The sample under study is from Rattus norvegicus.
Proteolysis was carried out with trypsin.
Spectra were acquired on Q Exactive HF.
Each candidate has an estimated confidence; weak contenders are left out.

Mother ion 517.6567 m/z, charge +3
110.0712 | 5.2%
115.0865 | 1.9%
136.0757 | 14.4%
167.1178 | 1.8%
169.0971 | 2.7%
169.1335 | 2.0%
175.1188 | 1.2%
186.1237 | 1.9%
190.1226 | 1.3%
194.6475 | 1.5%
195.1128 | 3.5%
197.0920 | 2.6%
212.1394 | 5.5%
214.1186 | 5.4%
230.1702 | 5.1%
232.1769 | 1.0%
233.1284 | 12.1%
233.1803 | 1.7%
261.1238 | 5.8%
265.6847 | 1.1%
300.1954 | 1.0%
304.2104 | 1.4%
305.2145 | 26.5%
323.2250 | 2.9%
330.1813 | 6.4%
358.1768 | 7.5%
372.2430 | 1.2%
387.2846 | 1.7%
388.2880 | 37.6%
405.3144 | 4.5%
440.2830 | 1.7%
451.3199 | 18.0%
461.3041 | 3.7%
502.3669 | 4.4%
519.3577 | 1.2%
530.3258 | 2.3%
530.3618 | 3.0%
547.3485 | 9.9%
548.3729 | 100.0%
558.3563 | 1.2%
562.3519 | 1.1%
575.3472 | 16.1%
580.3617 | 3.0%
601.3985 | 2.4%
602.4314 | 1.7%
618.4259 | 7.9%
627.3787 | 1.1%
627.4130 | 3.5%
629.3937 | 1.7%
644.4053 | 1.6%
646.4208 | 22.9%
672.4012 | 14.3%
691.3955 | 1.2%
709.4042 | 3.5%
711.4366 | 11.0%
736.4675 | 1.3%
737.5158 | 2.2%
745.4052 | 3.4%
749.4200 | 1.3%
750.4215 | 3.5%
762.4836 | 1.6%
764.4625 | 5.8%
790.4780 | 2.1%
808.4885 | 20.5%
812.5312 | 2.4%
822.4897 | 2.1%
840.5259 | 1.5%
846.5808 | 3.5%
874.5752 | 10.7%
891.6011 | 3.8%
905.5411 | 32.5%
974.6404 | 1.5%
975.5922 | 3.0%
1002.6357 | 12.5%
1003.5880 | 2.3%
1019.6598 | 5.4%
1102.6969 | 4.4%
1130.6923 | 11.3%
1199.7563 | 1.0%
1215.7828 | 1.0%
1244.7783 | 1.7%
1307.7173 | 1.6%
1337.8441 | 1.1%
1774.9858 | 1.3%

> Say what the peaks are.
immonium Y (136.0757); internal-PP-CO (167.1178); a2 (186.1237); internal-PP (195.1128); b2-NH3 (197.0920); b2 (214.1186); internal-PY-CO (233.1284); internal-PY (261.1238); whole tag (305.2145); internal-PPY (358.1768); b4²⁺ (372.2430); y1 (451.3199); internal-NK(tmtpro)-CO (519.3577); y2-H2O (530.3618); internal-NK(tmtpro) (547.3485); y2 (548.3729); a3 (618.4259); internal-K(tmtpro)PP (627.4130); b3-NH3 (629.3937); internal-NK(tmtpro)P (644.4053); b3 (646.4208); y3 (711.4366); y4-H2O (790.4780); y4 (808.4885); a5 (812.5312); b5 (840.5259); y5 (905.5411); a6 (975.5922); b6 (1003.5880); y6 (1337.8441)

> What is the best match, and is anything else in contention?
VNK(tmtpro)PPYPK(tmtpro) (confidence 0.99)

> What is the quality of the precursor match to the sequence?
Taking 517.6565 as the calculated m/z, the error equals +0.3 ppm.

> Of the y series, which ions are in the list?
y1, y2, y3, y4, y5 and y6.

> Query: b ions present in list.
b2, b3, b4, b5 and b6.

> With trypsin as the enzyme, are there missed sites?
No, none.